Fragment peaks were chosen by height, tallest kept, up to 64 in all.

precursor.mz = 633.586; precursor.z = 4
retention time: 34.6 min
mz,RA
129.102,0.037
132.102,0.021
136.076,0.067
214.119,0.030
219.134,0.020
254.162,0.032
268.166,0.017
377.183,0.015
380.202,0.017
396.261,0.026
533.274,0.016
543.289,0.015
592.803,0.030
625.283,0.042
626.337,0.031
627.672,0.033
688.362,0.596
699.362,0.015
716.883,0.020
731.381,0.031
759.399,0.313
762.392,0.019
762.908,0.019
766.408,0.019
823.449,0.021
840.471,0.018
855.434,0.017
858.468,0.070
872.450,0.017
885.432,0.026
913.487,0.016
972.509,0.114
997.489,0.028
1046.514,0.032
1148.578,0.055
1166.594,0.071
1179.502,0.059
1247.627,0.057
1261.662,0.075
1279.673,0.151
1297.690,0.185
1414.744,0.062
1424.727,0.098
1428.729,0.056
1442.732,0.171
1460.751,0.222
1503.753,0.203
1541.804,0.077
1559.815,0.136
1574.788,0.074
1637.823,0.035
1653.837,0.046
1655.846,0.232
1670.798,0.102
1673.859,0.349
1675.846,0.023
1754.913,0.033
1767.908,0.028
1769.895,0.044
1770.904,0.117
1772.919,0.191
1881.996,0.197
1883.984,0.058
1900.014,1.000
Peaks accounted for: 136.076 imm. Y | 214.119 VN internal | 219.134 y2 | 254.162 PR internal | 268.166 VAP internal | 377.183 YVN internal | 380.202 y7^2 | 533.274 b9-H2O^2 | 592.803 b10^2 | 688.362 y6 | 759.399 y7 | 858.468 y8 | 913.487 b16-H2O^2 | 972.509 y9 | 1148.578 b20-NH3^2 | 1166.594 b10-H2O | 1279.673 b11-H2O | 1297.690 b11 | 1442.732 b12-H2O | 1460.751 b12 | 1541.804 b13-H2O | 1559.815 b13 | 1655.846 b14-H2O | 1673.859 b14 | 1754.913 b15-H2O | 1772.919 b15
Matches: {"EPKQRQSTQTLYVNVAPRDTTV": "highly likely, 90%"}
Molecular formula: C108H179N33O37; Theoretical neutral mass: 2530.3140 Da; Bond coverage: 8 of 21; Protein match: Vascular cell adhesion protein 1 (VCAM1, P19320); Position in protein: 495-516; Protein's organism: Homo sapiens; Neutral mass: 2530.315 Da; Stretches of unproven order: E1-T10, P17-T20, T21-V22

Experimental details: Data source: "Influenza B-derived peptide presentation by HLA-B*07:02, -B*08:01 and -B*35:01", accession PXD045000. Species sampled: Homo sapiens. Enzyme: none (no digestion step). Run on Q Exactive.